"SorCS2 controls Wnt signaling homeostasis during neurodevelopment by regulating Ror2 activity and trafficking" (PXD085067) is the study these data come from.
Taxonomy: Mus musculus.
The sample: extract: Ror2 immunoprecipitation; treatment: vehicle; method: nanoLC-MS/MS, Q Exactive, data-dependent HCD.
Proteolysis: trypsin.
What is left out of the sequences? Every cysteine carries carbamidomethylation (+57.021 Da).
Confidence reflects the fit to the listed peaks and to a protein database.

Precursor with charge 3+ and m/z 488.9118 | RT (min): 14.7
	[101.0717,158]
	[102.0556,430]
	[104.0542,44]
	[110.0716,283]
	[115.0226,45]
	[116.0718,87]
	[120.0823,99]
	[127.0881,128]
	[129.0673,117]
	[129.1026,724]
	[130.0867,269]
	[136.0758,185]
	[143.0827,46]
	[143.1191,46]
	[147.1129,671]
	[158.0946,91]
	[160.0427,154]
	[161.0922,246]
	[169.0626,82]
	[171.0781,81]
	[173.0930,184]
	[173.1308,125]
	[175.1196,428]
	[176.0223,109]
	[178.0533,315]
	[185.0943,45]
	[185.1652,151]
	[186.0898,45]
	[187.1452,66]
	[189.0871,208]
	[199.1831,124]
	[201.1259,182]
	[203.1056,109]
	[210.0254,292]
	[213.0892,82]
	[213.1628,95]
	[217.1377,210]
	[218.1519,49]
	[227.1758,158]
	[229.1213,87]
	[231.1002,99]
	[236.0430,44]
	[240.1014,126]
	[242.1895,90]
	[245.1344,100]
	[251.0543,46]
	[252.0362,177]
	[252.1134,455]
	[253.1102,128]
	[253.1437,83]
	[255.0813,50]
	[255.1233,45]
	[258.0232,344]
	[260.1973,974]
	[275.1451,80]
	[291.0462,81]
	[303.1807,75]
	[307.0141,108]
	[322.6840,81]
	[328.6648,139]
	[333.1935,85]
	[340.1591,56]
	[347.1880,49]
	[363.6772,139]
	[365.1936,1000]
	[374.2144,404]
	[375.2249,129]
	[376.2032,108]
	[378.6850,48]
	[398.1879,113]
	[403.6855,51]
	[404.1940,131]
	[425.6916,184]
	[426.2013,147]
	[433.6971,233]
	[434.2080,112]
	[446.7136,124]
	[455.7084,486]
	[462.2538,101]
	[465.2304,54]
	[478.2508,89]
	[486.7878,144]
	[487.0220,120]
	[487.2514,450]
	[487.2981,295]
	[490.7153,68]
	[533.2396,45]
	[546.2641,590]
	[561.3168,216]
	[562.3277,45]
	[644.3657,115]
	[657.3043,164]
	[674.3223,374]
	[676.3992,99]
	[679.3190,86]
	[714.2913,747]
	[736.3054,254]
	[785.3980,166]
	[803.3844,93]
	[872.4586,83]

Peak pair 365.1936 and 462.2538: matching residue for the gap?
The residue matching the gap of 97.0602 is proline (P), residue mass 97.0528.

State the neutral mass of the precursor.
Mass (neutral) 1463.714 Da, computed as (m/z − 1.00728) × 3.

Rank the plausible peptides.
NHIPVTEQGDAQR [99%]

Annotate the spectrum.
ion	m/z
imm Q	101.0717
imm E	102.0556
imm H	110.0716
y1-NH3	158.0946
y1	175.1196
b2	252.1134
y2	303.1807
b6-H2O(2+)	322.6840
y6-H2O(2+)	328.6648
b3-H2O	347.1880
b3	365.1936
y3	374.2144
b4	462.2538
y5	546.2641
b5	561.3168
y6-NH3	657.3043
y6	674.3223